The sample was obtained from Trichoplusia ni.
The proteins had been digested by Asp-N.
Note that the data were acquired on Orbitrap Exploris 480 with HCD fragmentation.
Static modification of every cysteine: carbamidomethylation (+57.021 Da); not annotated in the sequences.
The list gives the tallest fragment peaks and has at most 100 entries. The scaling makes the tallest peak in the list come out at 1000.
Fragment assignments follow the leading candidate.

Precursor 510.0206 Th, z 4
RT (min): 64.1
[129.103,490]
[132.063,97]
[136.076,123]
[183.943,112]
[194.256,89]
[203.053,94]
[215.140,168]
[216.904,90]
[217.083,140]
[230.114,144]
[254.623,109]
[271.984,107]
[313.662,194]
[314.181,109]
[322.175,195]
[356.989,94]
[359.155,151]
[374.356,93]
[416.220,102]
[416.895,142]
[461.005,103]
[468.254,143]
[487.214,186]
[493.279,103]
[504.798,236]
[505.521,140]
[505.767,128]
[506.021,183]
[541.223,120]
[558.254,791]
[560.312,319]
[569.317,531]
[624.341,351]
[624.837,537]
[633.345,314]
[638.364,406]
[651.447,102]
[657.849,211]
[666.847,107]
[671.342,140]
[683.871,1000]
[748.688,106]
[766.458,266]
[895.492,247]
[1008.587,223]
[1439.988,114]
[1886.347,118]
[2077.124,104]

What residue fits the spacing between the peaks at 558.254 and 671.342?
For a gap of 113.088, the match is leucine or isoleucine (L/I), with residue mass 113.084.

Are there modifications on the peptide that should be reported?
No, there is none to report.

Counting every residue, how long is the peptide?
Number of residues: 17.

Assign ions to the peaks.
ion	m/z
immonium Y	136.076
int LT	215.140
a2	217.083
int TQ	230.114
int KNA	314.181
int TQE	359.155
b4	487.214
y8 2+	504.798
precursor-H2O 4+	505.521
precursor-NH3 4+	505.767
precursor-NH3 4+ 13C	506.021
b5-NH3	541.223
b5	558.254
y9-H2O 2+	560.312
y9 2+	569.317
y10-H2O 2+	624.341
y10-NH3 2+	624.837
y10 2+	633.345
y5	638.364
b6	671.342
y11 2+	683.871
y6	766.458
y7	895.492
y8	1008.587

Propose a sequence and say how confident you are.
DEKNALTQELEKTRKYA, confident

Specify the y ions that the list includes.
y5, y6, y7, y8, y9, y10 and y11.

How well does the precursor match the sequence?
Theory gives m/z 510.0207; the error is then -0.3 ppm.

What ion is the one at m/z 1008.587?
The m/z 1008.587 peak is y8, meaning the last 8 residues (LEKTRKYA), charge 1+.